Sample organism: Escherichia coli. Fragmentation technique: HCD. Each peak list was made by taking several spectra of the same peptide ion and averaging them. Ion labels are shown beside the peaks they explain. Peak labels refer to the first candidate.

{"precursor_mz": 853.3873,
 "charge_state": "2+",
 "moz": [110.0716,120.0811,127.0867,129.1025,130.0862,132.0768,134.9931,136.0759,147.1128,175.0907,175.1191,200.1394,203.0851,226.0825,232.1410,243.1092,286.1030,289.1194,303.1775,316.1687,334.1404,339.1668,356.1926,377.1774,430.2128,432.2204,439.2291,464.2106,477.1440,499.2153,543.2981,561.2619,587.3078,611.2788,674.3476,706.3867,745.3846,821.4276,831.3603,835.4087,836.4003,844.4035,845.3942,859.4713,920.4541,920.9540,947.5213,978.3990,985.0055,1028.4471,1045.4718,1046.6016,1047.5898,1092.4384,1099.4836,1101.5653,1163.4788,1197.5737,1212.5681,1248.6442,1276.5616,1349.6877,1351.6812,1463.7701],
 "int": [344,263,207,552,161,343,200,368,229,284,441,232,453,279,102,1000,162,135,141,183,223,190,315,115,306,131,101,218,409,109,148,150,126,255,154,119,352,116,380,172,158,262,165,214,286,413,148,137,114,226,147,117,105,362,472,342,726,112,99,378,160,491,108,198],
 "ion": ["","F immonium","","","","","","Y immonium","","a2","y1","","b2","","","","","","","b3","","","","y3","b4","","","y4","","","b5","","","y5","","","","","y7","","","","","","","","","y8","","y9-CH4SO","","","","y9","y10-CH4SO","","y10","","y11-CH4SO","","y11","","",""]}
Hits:
1) AMLNIANM[Oxidation]GYFSSDR, probability 99%
Molecular formula: C72H112N20O24S2; Calculated mass: 1704.7600 Da; From protein: Glycogen phosphorylase (glgP, P0AC86); Species: Escherichia coli; Order not fixed by the main ion series: A1-M2, G9-Y10, S13-D14